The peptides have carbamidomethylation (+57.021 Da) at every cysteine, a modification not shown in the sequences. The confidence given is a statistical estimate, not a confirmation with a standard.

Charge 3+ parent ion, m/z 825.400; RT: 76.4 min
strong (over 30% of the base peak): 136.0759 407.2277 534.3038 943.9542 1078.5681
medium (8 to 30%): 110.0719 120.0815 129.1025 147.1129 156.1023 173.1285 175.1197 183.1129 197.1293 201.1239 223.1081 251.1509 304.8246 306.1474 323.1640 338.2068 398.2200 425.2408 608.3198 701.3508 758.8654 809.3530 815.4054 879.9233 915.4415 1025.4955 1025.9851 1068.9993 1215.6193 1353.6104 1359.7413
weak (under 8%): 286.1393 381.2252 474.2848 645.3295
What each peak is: y1 (175.1197); y4 (534.3038); y9 (1078.5681); y10 (1215.6193); y10²⁺ (608.3198); y12²⁺ (701.3508); y13²⁺ (758.8654); y14²⁺ (815.4054); y15²⁺ (879.9233); y16²⁺ (915.4415); y17²⁺ (943.9542); y18²⁺ (1025.4955); b3 (338.2068); b4 (425.2408); b6 (645.3295); b20²⁺ (1068.9993); b4-H2O (407.2277); a2 (197.1293); internal LS-CO (173.1285); internal LS-H2O (183.1129); internal LS (201.1239); imm H (110.0719); imm F (120.0815); imm Y (136.0759)
Suggested sequence: (pyro)-QILSYGAELDADHPGFKDPVYR
Assignment confidence: high
Competing matches: none
Modifications: cyclisation to pyroglutamate on the N-terminus | Chemical formula: C113H164N28O35 | Explained intensity: 74% | Bonds covered: 13 of 21 | Organism: Homo sapiens | Measured neutral mass: 2473.178 Da | Order not shown by the fragments: Q1-L3, A11-D12, P14-D18, P19-V20

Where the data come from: The sample was obtained from Homo sapiens. Conditions of this sample: material: liver tissue; method: LC-MS/MS, Q Exactive HF. The method of fragmentation was HCD.